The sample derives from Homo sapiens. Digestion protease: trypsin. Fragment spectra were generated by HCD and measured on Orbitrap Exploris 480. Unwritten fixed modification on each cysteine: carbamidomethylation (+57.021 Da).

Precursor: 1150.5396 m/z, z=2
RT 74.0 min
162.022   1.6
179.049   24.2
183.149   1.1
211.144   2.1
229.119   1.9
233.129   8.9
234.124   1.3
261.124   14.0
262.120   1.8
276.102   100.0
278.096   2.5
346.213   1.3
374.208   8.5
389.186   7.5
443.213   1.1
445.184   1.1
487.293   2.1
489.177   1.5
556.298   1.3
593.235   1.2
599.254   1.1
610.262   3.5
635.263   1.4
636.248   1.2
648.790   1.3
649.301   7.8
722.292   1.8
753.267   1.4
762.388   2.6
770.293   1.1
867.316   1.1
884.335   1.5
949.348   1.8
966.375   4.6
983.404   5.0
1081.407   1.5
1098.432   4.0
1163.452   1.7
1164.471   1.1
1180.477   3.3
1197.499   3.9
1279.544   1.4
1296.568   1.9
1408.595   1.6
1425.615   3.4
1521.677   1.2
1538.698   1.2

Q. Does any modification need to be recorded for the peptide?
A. No, there is none to report.

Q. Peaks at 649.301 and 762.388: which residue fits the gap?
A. Delta = 113.087; match: leucine or isoleucine (L/I) (residue mass 113.084).

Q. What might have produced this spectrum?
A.
  NFSNFCNVDVVEILPYLPC - high, 99%

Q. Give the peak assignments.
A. [(179.049, "y1"), (276.102, "y2"), (389.186, "y3"), (649.301, "y5"), (762.388, "y6"), (262.120, "b2"), (610.262, "b5"), (770.293, "b6"), (884.335, "b7"), (983.404, "b8"), (1098.432, "b9"), (1197.499, "b10"), (1296.568, "b11"), (1425.615, "b12"), (1538.698, "b13"), (445.184, "b4-H2O"), (593.235, "b5-NH3"), (753.267, "b6-NH3"), (867.316, "b7-NH3"), (966.375, "b8-NH3"), (1081.407, "b9-NH3"), (1180.477, "b10-NH3"), (1279.544, "b11-NH3"), (1408.595, "b12-NH3"), (1521.677, "b13-NH3"), (234.124, "a2"), (183.149, "int. LP-CO"), (211.144, "int. LP"), (229.119, "int. VE"), (233.129, "int. PY-CO"), (261.124, "int. PY"), (374.208, "int. LPY"), (443.213, "int. DVVE"), (487.293, "int. ILPY"), (489.177, "int. CNVD")]